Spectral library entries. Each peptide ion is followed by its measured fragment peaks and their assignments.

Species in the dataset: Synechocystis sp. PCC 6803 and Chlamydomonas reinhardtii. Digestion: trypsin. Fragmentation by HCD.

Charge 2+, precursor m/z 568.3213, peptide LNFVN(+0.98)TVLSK
120.081 19 imm(F)
121.636 6
125.107 5
132.797 5
133.534 6
141.102 6
146.285 6
147.113 8 y1
154.504 6
161.625 5
183.112 38
200.139 13 a2
211.108 31 b2-NH3
216.133 7 y2-H2O
219.148 7
226.275 100
228.134 87 b2
234.123 10 internal-NF-CO
234.145 31 y2
262.119 9 internal-NF
298.139 13 internal-VN(+0.98)T-H2O
316.149 20 internal-VN(+0.98)T
330.181 21
347.228 26 y3
375.202 9 b3
406.866 6
415.219 8 internal-VN(+0.98)TV
429.247 19
446.298 7 y4
463.216 11 internal-FVN(+0.98)T
475.387 7
500.295 7
544.279 9
547.343 24 y5
635.493 6
662.368 75 y6
761.435 59 y7
826.252 7
858.664 6
908.506 56 y8
918.482 7
1022.547 22 y9
Estimated confidence: firm, 99%